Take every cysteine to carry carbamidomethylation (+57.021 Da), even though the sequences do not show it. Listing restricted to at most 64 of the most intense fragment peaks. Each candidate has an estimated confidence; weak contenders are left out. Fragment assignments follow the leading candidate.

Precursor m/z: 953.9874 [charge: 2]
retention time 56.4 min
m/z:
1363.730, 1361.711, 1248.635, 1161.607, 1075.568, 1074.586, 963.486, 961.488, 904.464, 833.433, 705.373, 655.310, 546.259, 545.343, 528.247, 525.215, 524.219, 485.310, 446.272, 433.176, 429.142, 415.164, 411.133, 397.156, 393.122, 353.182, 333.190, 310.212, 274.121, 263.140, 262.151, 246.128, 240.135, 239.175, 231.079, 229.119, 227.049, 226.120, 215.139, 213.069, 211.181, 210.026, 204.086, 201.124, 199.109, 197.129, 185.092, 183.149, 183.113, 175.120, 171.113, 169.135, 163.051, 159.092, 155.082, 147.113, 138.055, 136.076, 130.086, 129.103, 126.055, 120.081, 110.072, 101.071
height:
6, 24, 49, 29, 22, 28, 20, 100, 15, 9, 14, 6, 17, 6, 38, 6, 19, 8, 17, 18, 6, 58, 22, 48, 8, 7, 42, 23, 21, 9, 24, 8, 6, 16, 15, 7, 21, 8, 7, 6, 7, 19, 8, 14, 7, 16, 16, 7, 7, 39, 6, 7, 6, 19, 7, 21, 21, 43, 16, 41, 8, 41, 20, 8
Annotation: y1 +R at 175.120, y2 +S at 262.151, y3 +A at 333.190, y4 +I at 446.272, y5 +V at 545.343, y6 +C at 705.373, y7 +Q at 833.433, y8 +A at 904.464, y9 +G at 961.488, y10 +L at 1074.586, y11 +S at 1161.607, y12 +S at 1248.635, y13 +L at 1361.711, b2 +(+42.01)-GM at 231.079, b4 +TT at 433.176, b5 +L at 546.259, b2-18 at 213.069, b4-18 at 415.164, b5-18 at 528.247, internal LG at 171.113, internal LS-18 at 183.113, internal TL-18 at 197.129, internal LS at 201.124, internal TL at 215.139, imm Q at 101.071
Possible peptides:
1) (+42.01)-GMTTLLSSLGAQCVIASR (secure)
Mods: acetylation on the N-terminus | Chemical formula: C79H139N23O27S2 | Calculated monoisotopic mass: 1905.9652 Da | Explained intensity: 50% | Protein: 2,4-dienoyl-CoA reductase [(3E)-enoyl-CoA-producing], mitochondrial (DECR1, Q16698) | Location: 74-91 | Species: Homo sapiens | Observed mass: 1905.960 Da | Order not fixed by the main ion series: G1-M2

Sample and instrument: The sample was taken from Homo sapiens. Conditions of this sample: material: ejaculated spermatozoa. Proteins were cut into peptides with trypsin. Fragmentation by HCD.